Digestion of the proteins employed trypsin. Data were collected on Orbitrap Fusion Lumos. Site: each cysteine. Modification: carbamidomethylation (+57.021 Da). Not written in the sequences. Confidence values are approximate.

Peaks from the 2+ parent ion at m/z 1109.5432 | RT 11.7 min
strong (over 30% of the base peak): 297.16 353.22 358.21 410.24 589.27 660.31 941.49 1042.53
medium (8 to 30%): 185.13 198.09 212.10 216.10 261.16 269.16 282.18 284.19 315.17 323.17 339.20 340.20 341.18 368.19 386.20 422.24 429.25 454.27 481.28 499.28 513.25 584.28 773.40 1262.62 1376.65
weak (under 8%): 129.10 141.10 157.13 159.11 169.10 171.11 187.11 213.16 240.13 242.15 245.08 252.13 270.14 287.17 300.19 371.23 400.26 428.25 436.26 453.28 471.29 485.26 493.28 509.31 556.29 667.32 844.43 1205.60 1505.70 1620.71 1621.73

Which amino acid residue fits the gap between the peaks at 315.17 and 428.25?
The gap amounts to 113.08; the matching residue is leucine or isoleucine (L/I) at residue mass 113.08.

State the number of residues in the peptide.
Peptide length = 22 residues.

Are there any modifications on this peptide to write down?
No, there is none to report.

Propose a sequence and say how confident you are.
GASVLAVDENGYTPALACAPNK, probability 99%

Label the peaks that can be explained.
129.10 = y(1)-18 | 141.10 = internal PA-28 | 157.13 = internal LA-28 | 159.11 = internal SV-28 | 169.10 = internal PA | 171.11 = internal AV | 185.13 = internal LA | 187.11 = internal SV | 198.09 = b(3)-18 | 212.10 = internal PN | 213.16 = internal VL | 216.10 = b(3) | 245.08 = internal DE | 252.13 = internal TPA-18 | 261.16 = y(2) | 270.14 = internal TPA | 282.18 = internal PAL | 284.19 = internal VLA | 287.17 = a(4) | 297.16 = b(4)-18 | 300.19 = internal SVL | 315.17 = b(4) | 340.20 = y(3)-18 | 341.18 = y(3)-17 | 353.22 = internal PALA | 358.21 = y(3) | 371.23 = internal ASVL | 400.26 = a(5) | 410.24 = b(5)-18 | 428.25 = b(5) | 429.25 = y(4) | 471.29 = a(6) | 481.28 = b(6)-18 | 499.28 = b(6) | 513.25 = internal PALAC | 584.28 = internal PALACA | 589.27 = y(5) | 660.31 = y(6) | 773.40 = y(7) | 844.43 = y(8) | 941.49 = y(9) | 1042.53 = y(10) | 1205.60 = y(11) | 1262.62 = y(12) | 1376.65 = y(13) | 1505.70 = y(14) | 1620.71 = y(15)

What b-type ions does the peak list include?
b3, b4, b5 and b6.